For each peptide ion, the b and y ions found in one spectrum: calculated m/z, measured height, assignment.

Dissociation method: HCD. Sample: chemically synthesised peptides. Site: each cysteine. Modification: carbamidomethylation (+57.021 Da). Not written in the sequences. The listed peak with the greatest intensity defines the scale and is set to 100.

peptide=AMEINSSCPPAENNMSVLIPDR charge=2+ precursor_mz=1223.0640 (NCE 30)
175.119 Th, 18 y(1) / 203.085 Th, 11 b(2) / 332.127 Th, 21 b(3) / 387.199 Th, 100 y(3) / 445.212 Th, 6 b(4)
500.283 Th, 18 y(4) / 613.367 Th, 20 y(5) / 646.286 Th, 4 b(6) / 712.435 Th, 3 y(6) / 776.893 Th, 35 y(14)++
799.467 Th, 8 y(7) / 930.508 Th, 3 y(8) / 1044.551 Th, 4 y(9) / 1158.594 Th, 10 y(10) / 1287.636 Th, 8 y(11)
1455.726 Th, 11 y(13) / 1552.779 Th, 48 y(14)

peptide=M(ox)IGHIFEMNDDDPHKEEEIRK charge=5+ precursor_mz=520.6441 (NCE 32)
147.113 Th, 9 y(1) / 208.653 Th, 3 y(3)++ / 261.127 Th, 3 b(2) / 303.214 Th, 3 y(2) / 318.148 Th, 4 b(3)
337.695 Th, 2 y(5)++ / 356.865 Th, 6 y(8)+++ / 389.216 Th, 100 y(9)+++ / 402.217 Th, 2 y(6)++ / 416.298 Th, 11 y(3)
422.705 Th, 2 b(7)++ / 427.558 Th, 4 y(10)+++ / 455.207 Th, 8 b(4) / 465.900 Th, 4 y(11)+++ / 466.264 Th, 14 y(7)++
534.793 Th, 41 y(8)++ / 542.257 Th, 3 y(13)+++ / 545.341 Th, 6 y(4) / 568.291 Th, 6 b(5) / 583.320 Th, 56 y(9)++
585.937 Th, 3 y(14)+++ / 640.833 Th, 5 y(10)++ / 674.383 Th, 8 y(5) / 698.347 Th, 12 y(11)++ / 715.360 Th, 6 b(6)
755.860 Th, 12 y(12)++ / 761.355 Th, 3 y(18)+++ / 803.426 Th, 12 y(6) / 812.882 Th, 19 y(13)++ / 818.367 Th, 4 b(20)+++
844.402 Th, 7 b(7) / 878.402 Th, 7 y(14)++ / 931.521 Th, 10 y(7) / 942.923 Th, 2 y(15)++ / 975.443 Th, 2 b(8)
1165.632 Th, 3 y(9)

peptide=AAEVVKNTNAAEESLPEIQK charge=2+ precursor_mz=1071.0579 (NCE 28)
143.081 Th, 2 b(2) / 147.113 Th, 2 y(1) / 272.124 Th, 12 b(3) / 275.171 Th, 13 y(2) / 371.193 Th, 36 b(4)
388.255 Th, 13 y(3) / 470.261 Th, 27 b(5) / 598.356 Th, 2 b(6) / 614.351 Th, 100 y(5) / 712.399 Th, 12 b(7)
727.435 Th, 11 y(6) / 813.446 Th, 8 b(8) / 814.467 Th, 16 y(7) / 836.431 Th, 28 y(15)++ / 885.965 Th, 19 y(16)++
927.489 Th, 4 b(9) / 935.499 Th, 16 y(17)++ / 943.509 Th, 15 y(8) / 998.527 Th, 7 b(10) / 1000.021 Th, 3 y(18)++
1072.552 Th, 11 y(9) / 1143.589 Th, 15 y(10) / 1198.606 Th, 9 b(12) / 1214.626 Th, 10 y(11) / 1327.649 Th, 4 b(13)
1328.669 Th, 14 y(12) / 1429.717 Th, 8 y(13) / 1527.765 Th, 22 b(15) / 1543.760 Th, 20 y(14)

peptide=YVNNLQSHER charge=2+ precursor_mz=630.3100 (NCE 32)
175.119 Th, 13 y(1) / 263.139 Th, 25 b(2) / 304.162 Th, 9 y(2) / 377.182 Th, 6 b(3) / 441.220 Th, 11 y(3)
442.223 Th, 5 y(7)++ / 491.225 Th, 7 b(4) / 499.244 Th, 28 y(8)++ / 528.253 Th, 34 y(4) / 548.778 Th, 15 y(9)++
604.309 Th, 7 b(5) / 656.311 Th, 51 y(5) / 769.395 Th, 29 y(6) / 883.438 Th, 27 y(7) / 997.481 Th, 100 y(8)
1096.549 Th, 5 y(9)

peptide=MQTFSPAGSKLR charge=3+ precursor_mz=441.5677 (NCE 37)
175.119 Th, 24 y(1) / 252.169 Th, 3 y(4)++ / 260.106 Th, 19 b(2) / 280.679 Th, 4 y(5)++ / 288.203 Th, 10 y(2)
316.198 Th, 10 y(6)++ / 361.154 Th, 5 b(3) / 364.724 Th, 72 y(7)++ / 408.240 Th, 19 y(8)++ / 416.298 Th, 9 y(3)
503.330 Th, 12 y(4) / 560.352 Th, 83 y(5) / 595.254 Th, 1 b(5) / 631.389 Th, 77 y(6) / 728.441 Th, 100 y(7)
815.473 Th, 54 y(8) / 962.542 Th, 10 y(9)

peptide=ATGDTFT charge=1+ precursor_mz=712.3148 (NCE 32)
173.092 Th, 89 b(2) / 230.114 Th, 11 b(3) / 267.134 Th, 55 y(2) / 345.140 Th, 89 b(4) / 368.182 Th, 10 y(3)
446.188 Th, 100 b(5) / 593.257 Th, 44 b(6)